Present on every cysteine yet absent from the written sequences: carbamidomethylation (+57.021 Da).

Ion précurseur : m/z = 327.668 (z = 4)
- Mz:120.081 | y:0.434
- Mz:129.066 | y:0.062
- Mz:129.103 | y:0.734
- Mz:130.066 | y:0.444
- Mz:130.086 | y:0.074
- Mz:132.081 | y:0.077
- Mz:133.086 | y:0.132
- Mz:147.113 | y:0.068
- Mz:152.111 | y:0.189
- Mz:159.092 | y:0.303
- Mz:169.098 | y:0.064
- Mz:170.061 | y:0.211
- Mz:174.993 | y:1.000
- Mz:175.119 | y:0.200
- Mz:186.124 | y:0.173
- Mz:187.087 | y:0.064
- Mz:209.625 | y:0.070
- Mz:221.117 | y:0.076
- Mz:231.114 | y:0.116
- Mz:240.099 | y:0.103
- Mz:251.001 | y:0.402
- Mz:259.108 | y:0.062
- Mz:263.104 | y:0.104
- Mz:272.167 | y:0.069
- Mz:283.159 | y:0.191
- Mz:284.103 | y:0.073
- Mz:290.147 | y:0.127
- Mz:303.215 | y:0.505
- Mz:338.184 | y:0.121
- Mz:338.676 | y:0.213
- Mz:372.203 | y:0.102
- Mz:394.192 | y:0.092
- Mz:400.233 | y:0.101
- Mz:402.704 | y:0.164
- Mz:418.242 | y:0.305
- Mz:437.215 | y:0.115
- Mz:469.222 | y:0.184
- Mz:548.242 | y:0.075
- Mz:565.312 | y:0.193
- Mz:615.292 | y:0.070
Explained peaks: {"147.11": "y1", "303.22": "y2", "152.11": "y2 2+", "418.24": "y3", "209.63": "y3 2+", "565.31": "y4", "283.16": "y4 2+", "186.12": "b2", "372.20": "b3", "615.29": "b5", "129.10": "y1-H2O", "130.09": "y1-NH3", "400.23": "y3-H2O", "338.18": "y5-H2O 2+", "338.68": "y5-NH3 2+", "402.70": "y6-H2O 2+", "169.10": "b2-NH3", "469.22": "b4-NH3", "263.10": "int FD", "120.08": "imm F", "159.09": "imm W"}
Proposed peptide: GKWNEQFDRK - 0.99
Modifications: none
Calculated monoisotopic mass: 1306.6418 Da
Intensity explained: 55%
Measured neutral mass: 1306.643 Da

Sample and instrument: Sampled organism(s): Homo sapiens. Protease used: trypsin. MS2 fragmentation method: HCD.